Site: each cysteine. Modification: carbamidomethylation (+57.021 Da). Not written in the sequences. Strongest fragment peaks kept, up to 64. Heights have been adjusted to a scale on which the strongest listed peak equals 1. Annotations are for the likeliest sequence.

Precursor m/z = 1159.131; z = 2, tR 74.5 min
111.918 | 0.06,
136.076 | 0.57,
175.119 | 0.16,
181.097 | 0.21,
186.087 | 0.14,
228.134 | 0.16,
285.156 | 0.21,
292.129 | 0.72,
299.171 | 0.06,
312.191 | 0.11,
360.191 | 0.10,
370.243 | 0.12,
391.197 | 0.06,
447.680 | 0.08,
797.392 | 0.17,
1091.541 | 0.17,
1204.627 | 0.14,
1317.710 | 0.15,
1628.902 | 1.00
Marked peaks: 175.119 -> y1 +R, 1091.541 -> y9, 1204.627 -> y10 +L, 1317.710 -> y11 +L, 1628.902 -> y14 +PTL, 292.129 -> b2 +YQ, 391.197 -> b3 +V, 186.087 -> int QG, 228.134 -> int QV, 285.156 -> int VQG, 299.171 -> int QGI, 312.191 -> int IPT, 136.076 -> imm Y
Likeliest peptide: YQVQGIPTLLLFQNGELVER, probability 0.90
Chemical formula: C106H169N27O31; Explained intensity: 83%; Observed mass: 2316.247 Da; Order not fixed by the main ion series: Y1-Q2, Q4-I6, P7-L9, F12-E19

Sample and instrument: The sample originates from Synechococcus elongatus PCC 7942 = FACHB-805. Experimental condition: strain: PCC 7942; material: isolated thylakoid membranes; genotype: wild type; medium: BG11; treatment: growth light (40 µmol photons m-2 s-1); time: 14 days. Proteins were digested with trypsin. What were the spectra measured on? Q Exactive.